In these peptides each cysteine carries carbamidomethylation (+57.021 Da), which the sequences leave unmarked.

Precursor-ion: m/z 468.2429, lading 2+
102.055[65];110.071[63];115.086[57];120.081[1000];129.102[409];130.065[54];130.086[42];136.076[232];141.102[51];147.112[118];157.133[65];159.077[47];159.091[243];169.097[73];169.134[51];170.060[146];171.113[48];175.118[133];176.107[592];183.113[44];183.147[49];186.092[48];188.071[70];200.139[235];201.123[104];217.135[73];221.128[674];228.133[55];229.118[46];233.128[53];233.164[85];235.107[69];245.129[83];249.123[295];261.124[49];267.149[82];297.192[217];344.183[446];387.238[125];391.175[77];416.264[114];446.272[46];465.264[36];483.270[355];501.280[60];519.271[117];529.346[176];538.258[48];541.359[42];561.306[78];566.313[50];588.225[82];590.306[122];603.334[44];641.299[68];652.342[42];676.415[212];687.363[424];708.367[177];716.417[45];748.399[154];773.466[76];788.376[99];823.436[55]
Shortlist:
- FTPAKWW (fairly confident)
PTMs: none
Chemical formula: C49H62N10O9
Precursor error: +1.2 ppm
Share of listed intensity explained: 43%
Observed mass: 934.471 Da
Residues whose order the peaks leave open: F1-T2
Annotated peaks: 391.18 (y2), 519.27 (y3), 590.31 (y4), 687.36 (y5), 344.18 (y5++), 249.12 (b2), 221.13 (a2), 297.19 (internal-PAK), 483.27 (internal-PAKW), 120.08 (Imm-F), 159.09 (Imm-W)

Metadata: The enzyme used for digestion was trypsin. Fragment spectra were generated by HCD and measured on Orbitrap Exploris 480.